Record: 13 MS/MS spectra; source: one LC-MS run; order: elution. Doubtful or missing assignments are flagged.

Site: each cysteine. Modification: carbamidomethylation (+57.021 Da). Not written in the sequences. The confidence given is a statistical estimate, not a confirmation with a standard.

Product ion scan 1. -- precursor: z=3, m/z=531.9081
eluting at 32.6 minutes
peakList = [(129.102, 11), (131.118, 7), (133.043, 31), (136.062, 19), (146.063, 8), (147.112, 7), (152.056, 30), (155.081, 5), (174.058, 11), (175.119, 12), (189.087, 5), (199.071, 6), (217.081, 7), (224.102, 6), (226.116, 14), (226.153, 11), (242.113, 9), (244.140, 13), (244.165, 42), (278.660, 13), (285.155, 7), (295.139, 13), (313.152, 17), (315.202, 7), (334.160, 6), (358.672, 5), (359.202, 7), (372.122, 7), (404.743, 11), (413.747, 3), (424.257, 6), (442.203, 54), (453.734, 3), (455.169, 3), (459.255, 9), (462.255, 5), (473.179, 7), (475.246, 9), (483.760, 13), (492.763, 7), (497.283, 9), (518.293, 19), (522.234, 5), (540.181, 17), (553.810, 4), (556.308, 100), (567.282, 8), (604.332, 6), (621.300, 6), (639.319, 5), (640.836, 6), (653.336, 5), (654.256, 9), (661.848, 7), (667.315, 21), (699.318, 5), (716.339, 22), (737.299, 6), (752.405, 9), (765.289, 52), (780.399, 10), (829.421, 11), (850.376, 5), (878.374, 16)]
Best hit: RSS[Phospho]EPQLCPGSAPK (90%) or RS[Phospho]SEPQLCPGSAPK (5%)
Elemental formula: C62H105N20O25PS
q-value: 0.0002
Identified fragments (top candidate):
mz,ion
147.112,y1
244.165,y2
315.202,y3
459.255,y5
556.308,y6
278.660,y6²⁺
716.339,y7
358.672,y7²⁺
829.421,y8
244.140,b2
540.181,b4
765.289,b6
878.374,b7
129.102,y1-H2O
226.153,y2-H2O
699.318,y7-NH3
442.203,b4-H3PO4
667.315,b6-H3PO4
334.160,b6-H3PO4²⁺
780.399,b7-H3PO4
737.299,a6
850.376,a7
155.081,internal-PG
224.102,internal-PGS-H2O
226.116,internal-PQ
242.113,internal-PGS
313.152,internal-PGSA
133.043,Imm-C(cam)

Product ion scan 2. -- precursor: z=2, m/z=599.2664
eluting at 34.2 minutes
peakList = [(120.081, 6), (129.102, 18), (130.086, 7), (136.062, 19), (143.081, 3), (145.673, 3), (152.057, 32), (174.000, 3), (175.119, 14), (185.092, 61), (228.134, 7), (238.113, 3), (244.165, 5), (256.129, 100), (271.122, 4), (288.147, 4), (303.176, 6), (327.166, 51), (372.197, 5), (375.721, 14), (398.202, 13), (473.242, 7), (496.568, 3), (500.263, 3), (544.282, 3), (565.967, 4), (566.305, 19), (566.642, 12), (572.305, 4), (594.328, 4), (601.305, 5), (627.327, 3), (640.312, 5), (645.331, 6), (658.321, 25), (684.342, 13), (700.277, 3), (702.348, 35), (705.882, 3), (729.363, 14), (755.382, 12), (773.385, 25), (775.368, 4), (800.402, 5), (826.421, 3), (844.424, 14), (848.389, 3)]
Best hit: [Acetyl]-AAAAAGTATS[Phospho]QR (95%) or [Acetyl]-AAAAAGTAT[Phospho]SQR (5%)
Elemental formula: C44H77N16O21P
Identified fragments (top candidate):
mz,ion
175.119,y1
303.176,y2
185.092,b2
256.129,b3
327.166,b4
398.202,b5
372.197,y3-H3PO4
473.242,y4-H3PO4
544.282,y5-H3PO4
645.331,y6-H3PO4
702.348,y7-H3PO4
773.385,y8-H3PO4
844.424,y9-H3PO4
228.134,a3
143.081,internal-AA

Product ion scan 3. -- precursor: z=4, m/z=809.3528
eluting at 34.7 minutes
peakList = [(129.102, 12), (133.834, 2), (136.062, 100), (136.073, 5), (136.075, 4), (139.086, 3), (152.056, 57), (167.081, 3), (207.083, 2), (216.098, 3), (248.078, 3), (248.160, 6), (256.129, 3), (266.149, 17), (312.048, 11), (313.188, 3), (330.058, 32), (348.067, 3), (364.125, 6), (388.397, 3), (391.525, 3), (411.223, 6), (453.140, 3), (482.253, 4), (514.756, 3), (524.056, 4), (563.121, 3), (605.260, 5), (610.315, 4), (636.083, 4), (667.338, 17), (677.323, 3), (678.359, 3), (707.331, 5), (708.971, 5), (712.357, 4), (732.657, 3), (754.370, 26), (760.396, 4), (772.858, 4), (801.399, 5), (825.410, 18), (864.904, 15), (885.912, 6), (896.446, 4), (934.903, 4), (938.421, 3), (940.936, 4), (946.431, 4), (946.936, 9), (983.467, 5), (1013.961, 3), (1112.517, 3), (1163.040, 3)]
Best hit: S[Phospho]PVGKS[Phospho]PPSTGSTYGSSQKEESAASGGAAYTK (55%) or S[Phospho]PVGKSPPS[Phospho]TGSTYGSSQKEESAASGGAAYTK (10%) or S[Phospho]PVGKSPPSTGS[Phospho]TYGSSQKEESAASGGAAYTK (10%) or S[Phospho]PVGKSPPST[Phospho]GSTYGSSQKEESAASGGAAYTK (5%)
Identified fragments (top candidate):
mz,ion
248.160,y2
411.223,y3
482.253,y4
610.315,y6
667.338,y7
754.370,y8
825.410,y9
896.446,y10
983.467,y11
1112.517,y12
864.904,y18²⁺
946.431,y19²⁺
1163.040,y24²⁺
364.125,b3
129.102,y1-H2O
167.081,b2-H3PO4
266.149,b3-H3PO4
216.098,internal-ASG
136.075,Imm-Y
946.936,y19²⁺ isotope

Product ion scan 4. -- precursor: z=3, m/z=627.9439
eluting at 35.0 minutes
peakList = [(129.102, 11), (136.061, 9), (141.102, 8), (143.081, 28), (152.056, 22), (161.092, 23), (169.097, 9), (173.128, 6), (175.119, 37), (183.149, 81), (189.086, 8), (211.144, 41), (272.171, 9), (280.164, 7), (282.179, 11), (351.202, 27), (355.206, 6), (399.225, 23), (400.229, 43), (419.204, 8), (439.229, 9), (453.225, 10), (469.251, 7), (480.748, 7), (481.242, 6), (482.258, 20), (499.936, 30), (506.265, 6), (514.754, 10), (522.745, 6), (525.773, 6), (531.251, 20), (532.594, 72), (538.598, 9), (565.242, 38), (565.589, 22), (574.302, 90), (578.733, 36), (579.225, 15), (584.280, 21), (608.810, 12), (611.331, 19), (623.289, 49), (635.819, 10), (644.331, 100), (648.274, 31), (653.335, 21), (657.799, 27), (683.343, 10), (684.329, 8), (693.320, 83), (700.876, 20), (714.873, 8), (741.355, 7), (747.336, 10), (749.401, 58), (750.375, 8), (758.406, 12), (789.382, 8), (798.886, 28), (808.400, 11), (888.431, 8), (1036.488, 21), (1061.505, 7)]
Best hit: STPLAS[Phospho]PSPSPGRS[Phospho]PQR (75%) or STPLAS[Phospho]PSPS[Phospho]PGRSPQR (20%)
Identified fragments (top candidate):
mz,ion
175.119,y1
400.229,y3
531.251,y9²⁺
623.289,y11²⁺
189.086,b2
399.225,b4
469.251,y4-H3PO4
482.258,y9-H3PO4²⁺
525.773,y10-H3PO4²⁺
574.302,y11-H3PO4²⁺
657.799,y12-H3PO4²⁺
693.320,y13-H3PO4²⁺
161.092,a2
282.179,internal-PLA

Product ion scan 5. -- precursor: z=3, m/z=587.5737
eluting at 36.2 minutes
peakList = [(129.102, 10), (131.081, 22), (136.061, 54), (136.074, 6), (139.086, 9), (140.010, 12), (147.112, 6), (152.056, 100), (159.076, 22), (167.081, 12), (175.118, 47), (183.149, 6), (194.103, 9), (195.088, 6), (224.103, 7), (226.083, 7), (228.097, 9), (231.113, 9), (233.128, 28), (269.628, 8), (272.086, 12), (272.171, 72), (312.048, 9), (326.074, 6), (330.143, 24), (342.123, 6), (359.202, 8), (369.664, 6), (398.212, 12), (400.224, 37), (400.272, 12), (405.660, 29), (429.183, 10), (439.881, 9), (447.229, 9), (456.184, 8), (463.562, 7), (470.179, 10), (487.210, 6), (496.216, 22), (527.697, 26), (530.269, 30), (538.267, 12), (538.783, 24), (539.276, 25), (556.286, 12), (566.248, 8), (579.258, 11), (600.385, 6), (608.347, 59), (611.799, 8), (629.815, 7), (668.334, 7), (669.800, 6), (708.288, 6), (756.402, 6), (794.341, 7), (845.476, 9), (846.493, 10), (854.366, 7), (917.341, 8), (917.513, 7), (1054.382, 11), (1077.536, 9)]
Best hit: SAS[Phospho]PYPSHSLSS[Phospho]PQR (65%) or SAS[Phospho]PYPSHSLS[Phospho]SPQR (25%)
Identified fragments (top candidate):
mz,ion
175.118,y1
400.224,y3
854.366,y7
496.216,y8²⁺
669.800,y11²⁺
159.076,b2
326.074,b3
556.286,y5-H3PO4
756.402,y7-H3PO4
447.229,y8-H3PO4²⁺
487.210,y8-H2O²⁺
1077.536,y10-H3PO4
539.276,y10-H3PO4²⁺
579.258,y10-H2O²⁺
228.097,b3-H3PO4
131.081,a2
136.074,Imm-Y

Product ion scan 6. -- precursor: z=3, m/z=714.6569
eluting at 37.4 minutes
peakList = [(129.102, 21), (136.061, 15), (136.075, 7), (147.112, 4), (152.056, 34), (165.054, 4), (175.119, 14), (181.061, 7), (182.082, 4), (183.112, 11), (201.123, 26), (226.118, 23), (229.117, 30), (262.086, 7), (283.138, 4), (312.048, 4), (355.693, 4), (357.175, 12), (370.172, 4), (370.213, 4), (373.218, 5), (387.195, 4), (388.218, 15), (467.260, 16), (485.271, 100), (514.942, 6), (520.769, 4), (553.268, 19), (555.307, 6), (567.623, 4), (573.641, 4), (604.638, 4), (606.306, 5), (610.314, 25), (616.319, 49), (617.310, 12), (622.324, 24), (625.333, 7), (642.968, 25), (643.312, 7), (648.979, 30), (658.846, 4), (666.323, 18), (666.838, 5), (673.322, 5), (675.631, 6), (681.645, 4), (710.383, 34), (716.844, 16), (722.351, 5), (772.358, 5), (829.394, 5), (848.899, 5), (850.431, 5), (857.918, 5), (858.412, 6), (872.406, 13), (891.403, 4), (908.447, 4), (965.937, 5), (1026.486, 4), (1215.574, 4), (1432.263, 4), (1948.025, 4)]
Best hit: LDTGPQSLS[Phospho]GKST[Phospho]PQPPSGK (50%) or LDTGPQSLSGKS[Phospho]T[Phospho]PQPPSGK (25%) or LDTGPQS[Phospho]LSGKST[Phospho]PQPPSGK (10%) or LDTGPQSLS[Phospho]GKS[Phospho]TPQPPSGK (5%)
Identified fragments (top candidate):
mz,ion
147.112,y1
388.218,y4
485.271,y5
710.383,y7
355.693,y7²⁺
891.403,y8
229.117,b2
129.102,y1-H2O
467.260,y5-H2O
673.322,y13-H3PO4²⁺
716.844,y14-H3PO4²⁺
829.394,y16-H3PO4²⁺
857.918,y17-H3PO4²⁺
965.937,y19-H3PO4²⁺
201.123,a2
283.138,internal-GPQ
370.172,internal-GPQS
858.412,y17-H3PO4²⁺ isotope

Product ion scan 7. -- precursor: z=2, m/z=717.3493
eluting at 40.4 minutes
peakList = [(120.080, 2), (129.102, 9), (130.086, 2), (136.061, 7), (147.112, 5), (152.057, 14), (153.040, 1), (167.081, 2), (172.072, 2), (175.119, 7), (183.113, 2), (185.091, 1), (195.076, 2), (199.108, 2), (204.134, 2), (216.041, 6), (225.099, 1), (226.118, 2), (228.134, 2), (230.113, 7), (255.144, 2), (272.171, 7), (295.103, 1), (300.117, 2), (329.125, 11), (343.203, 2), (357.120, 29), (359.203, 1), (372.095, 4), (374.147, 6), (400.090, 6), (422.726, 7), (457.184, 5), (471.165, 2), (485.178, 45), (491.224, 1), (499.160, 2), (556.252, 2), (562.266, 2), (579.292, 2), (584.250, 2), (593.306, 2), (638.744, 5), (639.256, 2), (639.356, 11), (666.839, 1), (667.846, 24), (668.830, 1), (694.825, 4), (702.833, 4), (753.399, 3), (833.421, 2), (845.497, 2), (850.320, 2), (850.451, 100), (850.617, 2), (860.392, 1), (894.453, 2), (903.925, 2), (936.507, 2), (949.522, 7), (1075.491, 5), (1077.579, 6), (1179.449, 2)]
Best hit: LY[Phospho]QVPNPQAAPR (99%)
Elemental formula: C61H97N18O20P
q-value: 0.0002
Identified fragments:
mz,ion
175.119,y1
272.171,y2
639.356,y6
753.399,y7
850.451,y8
949.522,y9
1077.579,y10
357.120,b2
485.178,b3
584.250,b4
255.144,y2-NH3
833.421,y8-NH3
329.125,a2
457.184,a3
556.252,a4
226.118,internal-PQ
228.134,internal-QV
372.095,internal-Y[Phospho]Q
471.165,internal-Y[Phospho]QV
216.041,Imm-Y(ph)

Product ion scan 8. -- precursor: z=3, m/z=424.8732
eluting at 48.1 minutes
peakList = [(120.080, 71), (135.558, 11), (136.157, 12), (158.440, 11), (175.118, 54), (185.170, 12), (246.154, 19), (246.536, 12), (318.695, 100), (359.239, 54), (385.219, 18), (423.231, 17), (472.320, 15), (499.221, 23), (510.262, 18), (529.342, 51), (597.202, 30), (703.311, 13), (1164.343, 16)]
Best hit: RSS[Phospho]ADFGLLAR (50%) or RS[Phospho]SADFGLLAR (45%)
Identified fragments (top candidate):
mz,ion
175.118,y1
246.154,y2
359.239,y3
472.320,y4
529.342,y5
597.202,b5
423.231,y8-NH3²⁺
499.221,b5-H3PO4
703.311,b7-H3PO4
120.080,Imm-F

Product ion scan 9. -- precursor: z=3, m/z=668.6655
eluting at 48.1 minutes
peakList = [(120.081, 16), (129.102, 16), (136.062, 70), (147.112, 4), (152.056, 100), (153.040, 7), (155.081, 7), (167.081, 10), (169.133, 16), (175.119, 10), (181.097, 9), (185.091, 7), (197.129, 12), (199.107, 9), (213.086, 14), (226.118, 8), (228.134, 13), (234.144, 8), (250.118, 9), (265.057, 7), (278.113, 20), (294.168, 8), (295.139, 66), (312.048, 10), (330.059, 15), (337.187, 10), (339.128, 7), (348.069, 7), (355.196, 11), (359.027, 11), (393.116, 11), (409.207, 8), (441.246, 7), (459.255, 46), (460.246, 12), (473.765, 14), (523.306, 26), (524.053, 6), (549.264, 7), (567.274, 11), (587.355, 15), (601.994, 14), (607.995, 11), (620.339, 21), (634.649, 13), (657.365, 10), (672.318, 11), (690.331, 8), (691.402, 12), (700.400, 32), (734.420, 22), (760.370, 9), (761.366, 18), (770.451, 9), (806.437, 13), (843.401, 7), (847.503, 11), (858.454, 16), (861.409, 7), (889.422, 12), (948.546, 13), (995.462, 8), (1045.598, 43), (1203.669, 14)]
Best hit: S[Phospho]PQPDPVGTPTIFKPQSK (99%)
Elemental formula: C87H139N22O30P
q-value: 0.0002
Identified fragments:
mz,ion
147.112,y1
234.144,y2
459.255,y4
587.355,y5
734.420,y6
847.503,y7
948.546,y8
1045.598,y9
523.306,y9²⁺
1203.669,y11
700.400,y13²⁺
806.437,y15²⁺
265.057,b2
393.116,b3
129.102,y1-H2O
441.246,y4-H2O
691.402,y13-H2O²⁺
167.081,b2-H3PO4
295.139,b3-H3PO4
861.409,b9-H3PO4
355.196,internal-PVGT
409.207,internal-PDPV
567.274,internal-PDPVGT
120.081,Imm-F

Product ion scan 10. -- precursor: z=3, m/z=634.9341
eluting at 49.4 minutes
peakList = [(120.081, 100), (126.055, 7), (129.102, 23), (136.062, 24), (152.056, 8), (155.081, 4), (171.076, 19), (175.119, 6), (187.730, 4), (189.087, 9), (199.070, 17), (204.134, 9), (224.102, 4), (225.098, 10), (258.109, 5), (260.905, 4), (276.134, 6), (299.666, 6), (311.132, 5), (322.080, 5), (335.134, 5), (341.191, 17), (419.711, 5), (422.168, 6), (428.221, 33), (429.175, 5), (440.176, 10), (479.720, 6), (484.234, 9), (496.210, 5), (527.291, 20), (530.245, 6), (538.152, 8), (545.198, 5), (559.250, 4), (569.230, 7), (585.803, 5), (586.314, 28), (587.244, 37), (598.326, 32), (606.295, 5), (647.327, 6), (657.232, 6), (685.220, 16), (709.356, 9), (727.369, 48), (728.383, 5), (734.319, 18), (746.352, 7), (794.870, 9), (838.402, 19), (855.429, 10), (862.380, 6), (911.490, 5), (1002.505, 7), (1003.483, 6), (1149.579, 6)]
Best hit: ESPGS[Phospho]SEFFQEAVSHGK (50%) or ES[Phospho]PGSSEFFQEAVSHGK (25%) or ESPGSS[Phospho]EFFQEAVSHGK (20%)
Identified fragments (top candidate):
mz,ion
204.134,y2
341.191,y3
428.221,y4
527.291,y5
598.326,y6
299.666,y6²⁺
727.369,y7
855.429,y8
1002.505,y9
1149.579,y10
538.152,b5
129.102,y1-H2O
709.356,y7-H2O
838.402,y8-NH3
419.711,y8-NH3²⁺
746.352,y14-H3PO4²⁺
794.870,y15-H3PO4²⁺
199.070,b2-H2O
440.176,b5-H3PO4
189.087,a2
155.081,internal-PG
225.098,internal-SH
258.109,internal-QE
276.134,internal-FQ
322.080,internal-PGS[Phospho]
685.220,internal-PGS[Phospho]SEF
120.081,Imm-F

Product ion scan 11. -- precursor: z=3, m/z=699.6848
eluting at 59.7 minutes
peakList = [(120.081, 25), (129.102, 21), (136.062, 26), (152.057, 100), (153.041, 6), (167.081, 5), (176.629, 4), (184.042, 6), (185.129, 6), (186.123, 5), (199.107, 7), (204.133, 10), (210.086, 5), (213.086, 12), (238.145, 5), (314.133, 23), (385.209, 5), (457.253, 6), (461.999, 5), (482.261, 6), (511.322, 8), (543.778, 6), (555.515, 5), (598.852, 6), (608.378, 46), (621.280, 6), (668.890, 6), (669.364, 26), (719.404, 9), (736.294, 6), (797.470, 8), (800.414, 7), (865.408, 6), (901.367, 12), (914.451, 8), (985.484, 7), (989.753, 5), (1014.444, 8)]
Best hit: TPDVFSSS[Phospho]PLHLQPPPLGK (60%) or TPDVFSS[Phospho]SPLHLQPPPLGK (15%) or TPDVFS[Phospho]SSPLHLQPPPLGK (15%)
Identified fragments (top candidate):
mz,ion
204.133,y2
511.322,y5
608.378,y6
598.852,y11²⁺
199.107,b2
314.133,b3
129.102,y1-H2O
186.123,y2-H2O
719.404,y7-NH3
120.081,Imm-F

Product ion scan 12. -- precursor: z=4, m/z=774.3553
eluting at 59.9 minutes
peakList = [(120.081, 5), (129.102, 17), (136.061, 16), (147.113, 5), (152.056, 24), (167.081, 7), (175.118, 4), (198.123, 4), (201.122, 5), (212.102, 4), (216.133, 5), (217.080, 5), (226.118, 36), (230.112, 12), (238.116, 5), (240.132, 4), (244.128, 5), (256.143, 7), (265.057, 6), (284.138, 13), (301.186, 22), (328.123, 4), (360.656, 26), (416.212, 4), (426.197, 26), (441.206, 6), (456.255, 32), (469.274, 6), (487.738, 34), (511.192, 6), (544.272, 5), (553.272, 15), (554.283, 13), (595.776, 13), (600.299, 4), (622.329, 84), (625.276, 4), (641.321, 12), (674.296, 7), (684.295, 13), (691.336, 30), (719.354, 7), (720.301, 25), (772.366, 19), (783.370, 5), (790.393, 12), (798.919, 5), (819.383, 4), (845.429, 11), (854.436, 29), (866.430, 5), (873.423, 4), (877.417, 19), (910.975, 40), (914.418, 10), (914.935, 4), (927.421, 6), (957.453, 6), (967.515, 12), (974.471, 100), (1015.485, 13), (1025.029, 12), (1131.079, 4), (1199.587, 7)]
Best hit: S[Phospho]NSGLGGEVSGVMSKPNVDPQPWFQDGPK (70%) or SNS[Phospho]GLGGEVSGVMSKPNVDPQPWFQDGPK (15%)
Identified fragments (top candidate):
mz,ion
147.113,y1
301.186,y3
416.212,y4
544.272,y5
691.336,y6
877.417,y7
974.471,y8
487.738,y8²⁺
1199.587,y10
600.299,y10²⁺
129.102,y1-H2O
957.453,y8-NH3
328.123,b4-H3PO4
441.206,b5-H3PO4
684.295,b8-H3PO4
927.421,b11-H3PO4
226.118,internal-VSG-H2O
244.128,internal-VSG
426.197,internal-PNVD
674.296,internal-PWFQD
120.081,Imm-F

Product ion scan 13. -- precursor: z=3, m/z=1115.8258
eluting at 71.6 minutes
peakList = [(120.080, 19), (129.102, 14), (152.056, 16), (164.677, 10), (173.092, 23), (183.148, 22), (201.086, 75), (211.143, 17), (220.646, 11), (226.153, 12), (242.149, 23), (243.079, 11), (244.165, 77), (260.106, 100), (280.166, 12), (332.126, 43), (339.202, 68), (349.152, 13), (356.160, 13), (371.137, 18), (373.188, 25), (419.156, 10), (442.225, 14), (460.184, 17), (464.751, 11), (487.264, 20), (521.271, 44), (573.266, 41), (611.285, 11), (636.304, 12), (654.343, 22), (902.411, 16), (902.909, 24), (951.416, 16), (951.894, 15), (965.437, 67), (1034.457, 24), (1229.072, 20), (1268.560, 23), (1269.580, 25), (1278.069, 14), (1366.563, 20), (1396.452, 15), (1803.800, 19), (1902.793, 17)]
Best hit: AEMQLMSPLQISDPFGSFPHS[Phospho]PTMDNYPK (90%)
Elemental formula: C145H218N35O48PS3
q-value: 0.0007
Identified fragments:
mz,ion
244.165,y2
521.271,y4
636.304,y5
965.437,y8
1366.563,y11
1278.069,y22²⁺
201.086,b2
332.126,b3
460.184,b4
573.266,b5
129.102,y1-H2O
226.153,y2-H2O
1034.457,y9-H3PO4
1268.560,y11-H3PO4
1803.800,y16-H3PO4
902.411,y16-H3PO4²⁺
1229.072,y22-H3PO4²⁺
173.092,a2
183.148,internal-PL-CO
211.143,internal-PL
242.149,internal-QL
260.106,internal-MQ
339.202,internal-PLQ
373.188,internal-MQL
654.343,internal-PLQISD
120.080,Imm-F
902.909,y16-H3PO4²⁺ isotope

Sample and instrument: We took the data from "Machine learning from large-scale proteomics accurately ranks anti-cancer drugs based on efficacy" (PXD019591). Sample source (organism): Homo sapiens. The sample: material: cancer cell line. Digestion: trypsin. The spectra come from Q Exactive Plus, and fragmentation was by HCD.